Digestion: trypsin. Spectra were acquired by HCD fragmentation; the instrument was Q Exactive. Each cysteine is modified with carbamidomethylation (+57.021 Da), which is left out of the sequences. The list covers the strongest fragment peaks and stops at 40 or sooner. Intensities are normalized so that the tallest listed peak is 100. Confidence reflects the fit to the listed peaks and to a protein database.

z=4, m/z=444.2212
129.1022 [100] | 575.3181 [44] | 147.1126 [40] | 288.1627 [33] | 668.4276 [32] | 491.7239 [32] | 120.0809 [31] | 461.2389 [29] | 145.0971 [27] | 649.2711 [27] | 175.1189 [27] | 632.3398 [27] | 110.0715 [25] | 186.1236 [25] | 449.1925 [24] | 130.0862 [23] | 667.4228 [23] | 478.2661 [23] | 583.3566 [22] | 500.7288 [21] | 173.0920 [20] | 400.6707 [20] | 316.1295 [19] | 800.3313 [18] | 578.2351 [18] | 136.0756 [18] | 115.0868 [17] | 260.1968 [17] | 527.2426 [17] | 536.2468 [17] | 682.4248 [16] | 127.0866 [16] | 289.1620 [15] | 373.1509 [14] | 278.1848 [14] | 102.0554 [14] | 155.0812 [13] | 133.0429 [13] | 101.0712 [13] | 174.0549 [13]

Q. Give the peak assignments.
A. 147.11 y(1) | 260.20 y(2) | 478.27 y(3) | 575.32 y(4) | 288.16 y(4)^2 | 632.34 y(5) | 186.12 b(2) | 800.33 b(7) | 400.67 b(7)^2 | 500.73 b(9)^2 | 536.25 b(10)^2 | 129.10 y(1)-18 | 130.09 y(1)-17 | 461.24 y(3)-17 | 491.72 b(9)-18^2 | 527.24 b(10)-18^2 | 127.09 GP-28 internal | 155.08 GP internal | 316.13 PW(+31.99) internal | 373.15 GPW(+31.99) internal | 110.07 H immonium | 133.04 C(cam) immonium

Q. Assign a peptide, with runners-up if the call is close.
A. GKCTTDHISAAGPW(+31.99)LK
How sure: good